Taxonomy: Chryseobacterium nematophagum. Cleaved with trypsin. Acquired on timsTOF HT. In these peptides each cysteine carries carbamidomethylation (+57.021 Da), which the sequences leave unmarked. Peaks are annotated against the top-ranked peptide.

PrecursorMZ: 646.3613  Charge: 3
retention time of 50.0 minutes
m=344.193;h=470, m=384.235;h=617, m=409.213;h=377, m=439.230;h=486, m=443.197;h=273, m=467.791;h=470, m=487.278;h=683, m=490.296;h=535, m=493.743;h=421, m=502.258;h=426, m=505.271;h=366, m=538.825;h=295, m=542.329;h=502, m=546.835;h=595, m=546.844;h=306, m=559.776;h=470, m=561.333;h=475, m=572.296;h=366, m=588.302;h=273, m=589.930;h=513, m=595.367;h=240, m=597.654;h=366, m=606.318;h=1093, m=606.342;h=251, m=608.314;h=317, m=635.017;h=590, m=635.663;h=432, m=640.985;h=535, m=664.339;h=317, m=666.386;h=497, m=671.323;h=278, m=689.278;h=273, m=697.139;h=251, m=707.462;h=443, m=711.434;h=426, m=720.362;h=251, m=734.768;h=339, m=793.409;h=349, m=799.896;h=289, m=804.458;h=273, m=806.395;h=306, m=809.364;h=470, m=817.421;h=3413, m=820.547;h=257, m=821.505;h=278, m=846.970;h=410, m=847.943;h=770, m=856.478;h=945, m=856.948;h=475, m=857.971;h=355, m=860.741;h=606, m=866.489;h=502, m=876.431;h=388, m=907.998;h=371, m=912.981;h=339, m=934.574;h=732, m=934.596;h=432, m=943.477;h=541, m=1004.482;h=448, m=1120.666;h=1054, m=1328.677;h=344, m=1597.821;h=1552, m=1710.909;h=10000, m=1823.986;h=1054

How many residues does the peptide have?
The peptide is 16 residues long.

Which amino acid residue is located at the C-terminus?
Lysine (K).

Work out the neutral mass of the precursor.
Mass (neutral) 1936.062 Da, computed as (m/z − 1.00728) × 3.

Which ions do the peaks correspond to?
1710.909: y(14), 817.421: y(7), 1597.821: y(13), 606.318: y(5), 1120.666: b(9), 1823.986: y(15), 934.574: b(8), 384.235: internal INR, 666.386: b(11)++, 344.193: y(3)-H2O, 467.791: b(8)++, 707.462: b(6), 502.258: y(8)++, 493.743: y(8)-NH3++, 409.213: y(7)++, 608.314: internal PLNWP, 664.339: y(11)++, 820.547: b(7), 720.362: y(6)

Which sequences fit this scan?
LIINRPLNWPNPFTNK 99%

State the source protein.
Gingipain domain-containing protein (D1632_07895, A0A3M7L9W7), residues 1197 to 1212; number of other genes with the same peptide: 1.

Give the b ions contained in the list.
b6, b7, b8, b9 and b11.

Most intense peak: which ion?
Peak at m/z 1710.909, assigned y(14): the last 14 residues (INRPLNWPNPFTNK), charge 1+.

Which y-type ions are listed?
y5, y6, y7, y8, y11, y13, y14 and y15.